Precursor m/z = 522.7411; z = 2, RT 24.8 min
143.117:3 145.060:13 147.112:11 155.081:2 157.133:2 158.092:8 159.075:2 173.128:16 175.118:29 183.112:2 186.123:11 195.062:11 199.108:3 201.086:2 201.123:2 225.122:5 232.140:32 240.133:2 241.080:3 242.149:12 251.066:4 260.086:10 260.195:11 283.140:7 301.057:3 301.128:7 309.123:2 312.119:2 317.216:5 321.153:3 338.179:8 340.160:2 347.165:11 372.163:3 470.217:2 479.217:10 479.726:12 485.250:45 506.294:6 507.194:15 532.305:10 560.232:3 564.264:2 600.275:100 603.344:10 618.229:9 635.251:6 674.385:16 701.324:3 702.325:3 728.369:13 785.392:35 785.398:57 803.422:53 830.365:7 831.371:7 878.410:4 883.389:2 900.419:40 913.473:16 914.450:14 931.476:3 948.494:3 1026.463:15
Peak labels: 145.060 [b2], 158.092 [y1-NH3], 175.118 [y1], 186.123 [internal GK], 260.086 [b3], 321.153 [y2-NH3], 338.179 [y2], 470.217 [y8-H2O^2], 479.217 [y8^2], 485.250 [y3], 560.232 [b6], 600.275 [y4], 728.369 [y5], 785.392 [y6], 883.389 [y7-NH3], 900.419 [y7]
Leading candidate: SGDGKDFYR
Estimated confidence: almost certain
Next best: -
Backbone bonds with an ion: 8 of 8 | Source protein: Complement component C7 (C7, P10643) | Location: 170-178 | Protein's organism: Homo sapiens | Cleavage: one end was not made by the enzyme | Order taken from the database: none

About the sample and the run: Biological source: Homo sapiens. The study compares the glomerular proteome of two forms of C3 glomerulopathy, dense deposit disease and C3 glomerulonephritis, to explain why deposits appear dense only in dense deposit disease. Glomeruli were laser-microdissected from kidney biopsies of patient cases and controls and analysed by label-free LC-MS/MS. The proteins were cleaved with trypsin.